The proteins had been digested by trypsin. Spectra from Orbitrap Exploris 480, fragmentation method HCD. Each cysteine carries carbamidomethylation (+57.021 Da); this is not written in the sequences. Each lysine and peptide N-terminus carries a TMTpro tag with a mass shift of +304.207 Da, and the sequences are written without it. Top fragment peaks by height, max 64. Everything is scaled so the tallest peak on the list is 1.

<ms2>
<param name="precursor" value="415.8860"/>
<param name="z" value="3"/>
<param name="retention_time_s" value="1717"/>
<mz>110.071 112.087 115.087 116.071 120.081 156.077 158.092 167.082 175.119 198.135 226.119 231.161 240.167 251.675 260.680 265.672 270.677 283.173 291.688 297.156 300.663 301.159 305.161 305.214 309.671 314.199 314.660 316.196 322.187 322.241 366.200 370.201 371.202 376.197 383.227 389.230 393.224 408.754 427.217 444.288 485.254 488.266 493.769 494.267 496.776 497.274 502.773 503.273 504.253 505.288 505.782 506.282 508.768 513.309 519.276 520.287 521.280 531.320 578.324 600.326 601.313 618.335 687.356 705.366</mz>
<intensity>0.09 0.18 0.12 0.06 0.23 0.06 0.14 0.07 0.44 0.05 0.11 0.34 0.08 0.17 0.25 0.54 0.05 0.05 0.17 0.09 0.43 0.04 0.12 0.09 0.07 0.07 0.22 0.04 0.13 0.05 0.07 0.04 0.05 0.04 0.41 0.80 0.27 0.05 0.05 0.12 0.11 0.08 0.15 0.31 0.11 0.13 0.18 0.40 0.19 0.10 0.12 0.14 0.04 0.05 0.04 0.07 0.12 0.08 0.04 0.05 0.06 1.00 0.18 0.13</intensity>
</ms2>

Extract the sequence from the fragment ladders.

The precursor at m/z 415.8860, charge 3+, has a neutral mass of 1244.636 Da.

Reading the y ions from the C-terminus, with water plus a proton (19.018) as the start:
y1 175.119: +156.101 = R
y2 322.187: +147.068 = F
y3 393.224: +71.037 = A
y4 521.280: +128.056 = Q
y5 618.335: +97.055 = P
Delta mass, final y ion to intact peptide (MH+): 627.31 = a gap (could be C(+57.02) + Y, after taking off the terminal +304.21, in either order)

From these steps alone: {627.31}PQAFR.

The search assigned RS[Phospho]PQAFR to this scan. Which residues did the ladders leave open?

627.31 Da is [TMTpro]-RS[Phospho], whose residues add up to 627.307.
Peptide mass: 1244.635 Da (calculated).

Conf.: firm
Annotation: y5 618.335, b2-H3PO4^2+ 265.672, y1 175.119, precursor-H3PO4^3+ 383.227, y4-H2O 503.273, b1^2+ 231.161, y3 393.224, F immonium 120.081, b2^2+ 314.660, y4-NH3 504.253, R-NH3 immonium 112.087, y6-H3PO4 687.356, y1-NH3 158.092, y2 322.187, y4 521.280, y2-NH3 305.161, int PQ 226.119, intact tag 305.214, int PQA 297.156, b3-H3PO4^2+ 314.199, y5^2+ 309.671, y5-NH3 601.313, b4^2+ 427.217, y5-NH3^2+ 301.159, y3-NH3 376.197